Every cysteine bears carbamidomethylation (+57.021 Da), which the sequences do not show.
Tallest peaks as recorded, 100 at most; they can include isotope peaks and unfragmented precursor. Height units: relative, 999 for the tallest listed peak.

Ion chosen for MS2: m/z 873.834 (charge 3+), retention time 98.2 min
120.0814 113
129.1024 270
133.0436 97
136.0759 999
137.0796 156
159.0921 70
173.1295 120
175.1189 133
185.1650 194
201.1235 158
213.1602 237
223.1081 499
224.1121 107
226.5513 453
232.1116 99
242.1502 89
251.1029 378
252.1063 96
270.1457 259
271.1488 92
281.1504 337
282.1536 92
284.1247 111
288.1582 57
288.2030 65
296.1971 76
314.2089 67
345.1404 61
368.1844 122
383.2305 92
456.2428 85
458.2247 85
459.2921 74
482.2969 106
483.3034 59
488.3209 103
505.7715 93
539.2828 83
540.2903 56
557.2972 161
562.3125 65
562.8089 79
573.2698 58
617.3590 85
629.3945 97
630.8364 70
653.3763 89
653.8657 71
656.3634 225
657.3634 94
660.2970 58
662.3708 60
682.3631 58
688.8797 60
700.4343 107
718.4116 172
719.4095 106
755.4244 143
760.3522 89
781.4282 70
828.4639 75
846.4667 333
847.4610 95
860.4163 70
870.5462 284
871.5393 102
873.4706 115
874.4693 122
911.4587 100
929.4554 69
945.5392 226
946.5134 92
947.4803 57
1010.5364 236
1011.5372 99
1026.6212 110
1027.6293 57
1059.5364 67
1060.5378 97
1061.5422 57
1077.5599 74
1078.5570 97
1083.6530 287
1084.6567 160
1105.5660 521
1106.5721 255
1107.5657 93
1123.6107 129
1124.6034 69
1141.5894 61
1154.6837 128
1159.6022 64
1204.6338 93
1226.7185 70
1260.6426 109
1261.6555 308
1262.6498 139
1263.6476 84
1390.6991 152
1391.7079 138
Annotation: 459.2921 (y4); 629.3945 (y6 +AV); 700.4343 (y7 +A); 870.5462 (y9 +GI); 1026.6212 (y11 +GV); 1083.6530 (y12 +G); 1154.6837 (y13 +A); 911.4587 (b8); 456.2428 (b8 2+); 1010.5364 (b9 +V); 505.7715 (b9 2+); 1123.6107 (b10 +L); 562.3125 (b10 2+); 662.3708 (b12 2+ +VT); 129.1024 (y1-H2O); 201.1235 (y2-NH3); 314.2089 (y3-NH3); 653.3763 (b12-H2O 2+); 653.8657 (b12-NH3 2+); 688.8797 (b13-H2O 2+); 159.0921 (imm W); 562.8089 (b10 2+ isotope); 1011.5372 (b9 isotope); 1027.6293 (y11 isotope); 1084.6567 (y12 isotope)
Best hit: AELKPGEWVLVTAAAGGVGIAAVQLAK 99%
Modified residues: none | Share of listed intensity explained: 22% | Observed mass: 2618.480 Da | Stretches of unproven order: A1-W8, V11-T12, G17-V18, G19-I20, A22-V23, Q24-K27

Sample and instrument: The sample derives from Fomitopsis pinicola. Digestion enzyme: trypsin. What were the spectra measured on? Orbitrap Exploris 480.